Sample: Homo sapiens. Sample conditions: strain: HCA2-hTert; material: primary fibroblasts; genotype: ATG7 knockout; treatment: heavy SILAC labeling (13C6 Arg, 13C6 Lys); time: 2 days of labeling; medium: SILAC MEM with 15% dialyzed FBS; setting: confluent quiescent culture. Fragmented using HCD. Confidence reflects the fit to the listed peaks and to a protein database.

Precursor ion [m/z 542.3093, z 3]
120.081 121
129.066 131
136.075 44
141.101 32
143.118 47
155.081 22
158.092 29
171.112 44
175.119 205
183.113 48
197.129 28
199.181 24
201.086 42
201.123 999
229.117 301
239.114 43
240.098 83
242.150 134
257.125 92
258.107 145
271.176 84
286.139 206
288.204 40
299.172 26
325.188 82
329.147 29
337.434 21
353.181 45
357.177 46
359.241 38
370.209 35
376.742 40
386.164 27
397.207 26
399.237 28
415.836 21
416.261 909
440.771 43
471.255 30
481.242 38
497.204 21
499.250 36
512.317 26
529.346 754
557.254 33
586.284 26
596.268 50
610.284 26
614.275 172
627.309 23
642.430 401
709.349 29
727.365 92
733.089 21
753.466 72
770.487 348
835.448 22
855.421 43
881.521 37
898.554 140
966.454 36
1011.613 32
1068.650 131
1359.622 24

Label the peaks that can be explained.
[(175.12, "y1 +R"), (288.20, "y2 +L"), (359.24, "y3 +A"), (416.26, "y4 +G"), (529.35, "y5 +L"), (642.43, "y6 +L"), (770.49, "y7 +Q"), (898.55, "y8 +Q"), (1068.65, "y10 +GL"), (229.12, "b2 +DL"), (286.14, "b3 +G"), (357.18, "b4 +A"), (557.25, "b6 +EA"), (614.28, "b7 +G"), (727.37, "b8 +L"), (855.42, "b9 +Q"), (158.09, "y1-NH3"), (271.18, "y2-NH3"), (399.24, "y4-NH3"), (512.32, "y5-NH3"), (753.47, "y7-NH3"), (881.52, "y8-NH3"), (596.27, "b7-H2O"), (709.35, "b8-H2O"), (966.45, "b10-NH3"), (201.12, "a2"), (586.28, "a7"), (129.07, "internal GA"), (143.12, "internal LG-CO"), (171.11, "internal LG"), (201.09, "internal AE"), (240.10, "internal GAE-H2O"), (242.15, "internal LQ"), (257.13, "internal QQ"), (258.11, "internal GAE"), (299.17, "internal GLQ"), (329.15, "internal GAEA"), (370.21, "internal LQQ")]

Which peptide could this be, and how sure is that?
DLGAEAGLQQLLGALR
Assignment confidence: firm